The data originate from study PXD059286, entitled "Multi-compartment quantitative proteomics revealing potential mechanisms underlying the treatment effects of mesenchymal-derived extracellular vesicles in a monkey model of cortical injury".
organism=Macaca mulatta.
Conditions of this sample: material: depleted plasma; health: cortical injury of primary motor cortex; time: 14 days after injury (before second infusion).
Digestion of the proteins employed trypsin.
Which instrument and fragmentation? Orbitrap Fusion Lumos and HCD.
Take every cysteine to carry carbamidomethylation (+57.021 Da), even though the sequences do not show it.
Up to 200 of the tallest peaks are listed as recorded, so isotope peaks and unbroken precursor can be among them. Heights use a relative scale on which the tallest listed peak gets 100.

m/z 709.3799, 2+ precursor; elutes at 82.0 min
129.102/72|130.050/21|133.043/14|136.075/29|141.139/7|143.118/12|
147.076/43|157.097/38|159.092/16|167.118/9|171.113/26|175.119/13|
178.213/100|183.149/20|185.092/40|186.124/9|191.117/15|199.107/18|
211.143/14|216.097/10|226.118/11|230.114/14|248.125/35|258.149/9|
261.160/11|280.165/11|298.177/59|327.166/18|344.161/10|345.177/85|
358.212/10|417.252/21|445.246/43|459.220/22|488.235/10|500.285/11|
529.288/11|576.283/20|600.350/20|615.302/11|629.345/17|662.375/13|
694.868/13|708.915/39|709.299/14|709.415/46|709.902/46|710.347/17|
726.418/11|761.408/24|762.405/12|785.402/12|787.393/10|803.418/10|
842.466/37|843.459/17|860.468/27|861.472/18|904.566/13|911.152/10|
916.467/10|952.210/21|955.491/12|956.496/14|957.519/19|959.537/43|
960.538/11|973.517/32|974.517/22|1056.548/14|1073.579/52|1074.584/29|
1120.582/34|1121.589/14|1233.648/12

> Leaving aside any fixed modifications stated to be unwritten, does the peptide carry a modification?
No, nothing to report.

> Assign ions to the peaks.
345.177: y3+
298.177: b3+
1073.579: b10+
959.537: b9+
147.076: y1+
445.246: b4+
185.092: b2+
157.097: a2+
842.466: y8+
248.125: y2+
1120.582: y10+
973.517: y9+
1074.584: b10+ isotope
860.468: b8+
171.113: internal PT-CO
761.408: b7+
974.517: y9+ isotope
459.220: y4+
417.252: a4+
130.050: y1-NH3+
183.149: internal PL-CO
576.283: b5+
199.107: internal PT
327.166: y3-H2O+
861.472: b8+ isotope
1121.589: y10+ isotope
956.496: y9-NH3+
1056.548: b10-NH3+
211.143: internal PL
230.114: y2-H2O+
762.405: b7+ isotope
955.491: y9-H2O+
1233.648: y11+
261.160: internal LF
280.165: b3-H2O+
615.302: b6-H2O+
960.538: b9+ isotope
358.212: internal PLF
186.124: internal GK

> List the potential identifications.
SPLFMGKVVNPTQ
Estimated confidence: 0.99

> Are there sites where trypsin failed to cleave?
1 found, after K7.

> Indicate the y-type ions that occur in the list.
y1, y2, y3, y4, y8, y9, y10 and y11.